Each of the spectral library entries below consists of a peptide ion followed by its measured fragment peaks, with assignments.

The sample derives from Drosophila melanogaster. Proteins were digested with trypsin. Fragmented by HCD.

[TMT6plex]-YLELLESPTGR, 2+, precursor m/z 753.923
230.170 = 100 <tag ion>
301.975 = 79
393.234 = 54 <b(1)>
635.360 = 51 <b(3)>
243.134 = 41
748.447 = 40 <b(4)>
517.273 = 39 <y(5)>
413.214 = 29 <y(4)-NH3>
175.119 = 24 <y(1)>
365.238 = 23 <a(1)>
861.530 = 21 <b(5)>
199.108 = 20
172.108 = 20
506.319 = 19 <b(2)>
106.122 = 19
158.092 = 18 <y(1)-NH3>
120.743 = 17
136.076 = 17 <immonium Y>
115.087 = 17
1349.714 = 15
607.365 = 15 <a(3)>
356.218 = 14 <int LEL>
198.527 = 13
138.606 = 13
230.176 = 12
316.162 = 12 <y(3)-NH3>
872.488 = 11 <y(8)>
178.144 = 11
273.156 = 11
412.612 = 11
629.540 = 11
125.917 = 11
538.213 = 11
287.855 = 11
131.925 = 11
452.339 = 11
922.365 = 10
139.571 = 10
554.518 = 10
188.160 = 10
467.055 = 10
100.594 = 10
538.188 = 10
188.240 = 10
165.941 = 10
171.113 = 10
463.115 = 9
116.664 = 9
155.661 = 9
356.110 = 9
155.081 = 9
151.461 = 9
194.099 = 9
142.062 = 9
307.098 = 9
119.237 = 9
101.527 = 8
106.120 = 8
Match probability: 0.99

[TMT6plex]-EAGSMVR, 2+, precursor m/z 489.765
175.119 = 100 <y(1)>
574.304 = 100 <b(4)>
230.170 = 85 <tag ion>
258.145 = 53
546.309 = 48 <a(4)>
487.271 = 40 <b(3)>
620.319 = 33 <y(6)>
158.092 = 30 <y(1)-NH3>
104.053 = 27 <immonium M>
359.212 = 25 <b(1)>
257.161 = 25 <y(2)-NH3>
116.071 = 22
705.344 = 22 <b(5)>
677.349 = 21 <a(5)>
145.061 = 21 <int GS>
556.293 = 21 <b(4)-H2O>
142.098 = 19
821.398 = 18
331.217 = 17 <a(1)>
430.250 = 16 <b(2)>
820.399 = 16
376.276 = 16
203.121 = 14 <int MV-CO>
271.140 = 13
216.098 = 13 <int AGS>
112.087 = 13 <immonium R-NH3>
188.160 = 12
258.091 = 11 <int GSM-H2O>
823.409 = 11
329.128 = 10
347.138 = 9 <int AGSM>
115.087 = 8
213.124 = 8
219.080 = 8 <int SM>
549.281 = 8 <y(5)>
276.101 = 8 <int GSM>
101.071 = 8
213.379 = 7
327.130 = 7
687.335 = 7 <b(5)-H2O>
388.201 = 7 <y(3)-NH3>
176.160 = 6
803.374 = 6
693.418 = 6
231.116 = 6 <int MV>
198.124 = 6
230.177 = 6
201.087 = 6
749.361 = 6
592.370 = 6
157.109 = 5 <y(1)-H2O>
186.153 = 5
603.292 = 5 <y(6)-NH3>
195.113 = 5
253.130 = 5
274.187 = 5 <y(2)>
544.293 = 5
309.119 = 5
405.228 = 4 <y(3)>
172.061 = 4
402.256 = 4 <a(2)>
692.415 = 4
300.119 = 4
191.085 = 4 <int SM-CO>
Match probability: 0.99

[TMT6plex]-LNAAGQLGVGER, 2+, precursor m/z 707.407
230.170 = 100 <tag ion>
251.151 = 38
1256.679 = 28
175.119 = 28 <y(1)>
376.276 = 27
331.209 = 25
343.255 = 24 <b(1)>
110.072 = 24
1071.559 = 22 <y(11)>
1259.689 = 22
1255.680 = 22
315.260 = 20 <a(1)>
970.516 = 20
1258.692 = 19
614.373 = 17
685.410 = 15
444.303 = 13
543.335 = 11
1184.645 = 11
350.219 = 10
158.093 = 10 <y(1)-NH3>
234.124 = 10
359.214 = 10
784.454 = 9 <b(6)>
969.512 = 9
166.061 = 9
594.311 = 8
1027.537 = 7
622.346 = 7
476.349 = 7
186.088 = 6
1083.612 = 6
702.438 = 6
136.076 = 6
188.160 = 6
472.300 = 6
457.299 = 6 <b(2)>
954.559 = 6 <b(8)>
112.087 = 6 <immonium R-NH3>
636.380 = 6
186.153 = 6
735.430 = 6
173.150 = 6
223.156 = 5
209.140 = 5
599.372 = 5 <b(4)>
491.304 = 5
301.115 = 5
237.135 = 5
760.379 = 5
215.114 = 5
523.344 = 5
176.160 = 5
116.071 = 4
120.081 = 4
698.404 = 4 <parent-H2O++>
711.461 = 4
656.396 = 4 <b(5)>
1238.653 = 4
1241.668 = 4
183.149 = 4
654.441 = 4
240.134 = 4
248.181 = 4
Match probability: 0.99